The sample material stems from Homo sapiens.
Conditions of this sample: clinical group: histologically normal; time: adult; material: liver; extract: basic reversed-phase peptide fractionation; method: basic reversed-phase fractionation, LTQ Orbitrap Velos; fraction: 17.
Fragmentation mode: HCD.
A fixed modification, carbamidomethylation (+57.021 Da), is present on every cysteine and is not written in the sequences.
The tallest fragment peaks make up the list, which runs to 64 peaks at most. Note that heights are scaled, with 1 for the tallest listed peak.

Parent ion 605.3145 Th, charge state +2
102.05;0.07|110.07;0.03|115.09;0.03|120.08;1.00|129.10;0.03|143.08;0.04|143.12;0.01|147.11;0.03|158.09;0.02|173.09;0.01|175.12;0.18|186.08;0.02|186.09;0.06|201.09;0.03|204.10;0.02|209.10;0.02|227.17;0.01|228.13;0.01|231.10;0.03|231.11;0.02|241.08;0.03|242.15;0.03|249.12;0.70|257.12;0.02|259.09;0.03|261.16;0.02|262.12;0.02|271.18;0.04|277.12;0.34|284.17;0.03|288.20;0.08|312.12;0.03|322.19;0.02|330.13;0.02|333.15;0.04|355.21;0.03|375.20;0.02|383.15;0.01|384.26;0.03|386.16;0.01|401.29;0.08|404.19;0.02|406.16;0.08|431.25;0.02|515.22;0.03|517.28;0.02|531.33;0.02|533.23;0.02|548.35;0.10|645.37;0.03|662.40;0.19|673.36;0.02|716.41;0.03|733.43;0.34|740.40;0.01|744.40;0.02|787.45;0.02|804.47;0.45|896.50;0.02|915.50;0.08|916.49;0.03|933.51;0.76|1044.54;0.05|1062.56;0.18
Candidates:
1) FEEAANFLLR - confident
Modifications: none
Theoretical neutral mass: 1208.6190 Da
Backbone bonds with an ion: 9 of 9
Species: Homo sapiens
Annotated peaks: 102.05 [imm. E] | 115.09 [int(AA-CO)] | 120.08 [imm. F] | 143.08 [int(AA)] | 158.09 [y1-NH3] | 173.09 [int(EA-CO)] | 175.12 [y1] | 201.09 [int(EA)] | 227.17 [int(LL)] | 231.10 [int(EE-CO)] | 241.08 [int(EE-H2O)] | 249.12 [a2] | 257.12 [int(AAN)] | 259.09 [int(EE)] | 261.16 [int(FL)] | 262.12 [int(NF)] | 271.18 [y2-NH3] | 277.12 [b2] | 288.20 [y2] | 312.12 [int(EEA-H2O)] | 330.13 [int(EEA)] | 333.15 [int(ANF)] | 375.20 [int(NFL)] | 384.26 [y3-NH3] | 386.16 [int(EAAN)] | 401.29 [y3] | 404.19 [int(AANF)] | 406.16 [b3] | 531.33 [y4-NH3] | 548.35 [y4] | 645.37 [y5-NH3] | 662.40 [y5] | 716.41 [y6-NH3] | 733.43 [y6] | 787.45 [y7-NH3] | 804.47 [y7] | 915.50 [y8-H2O] | 916.49 [y8-NH3] | 933.51 [y8] | 1044.54 [y9-H2O] | 1062.56 [y9]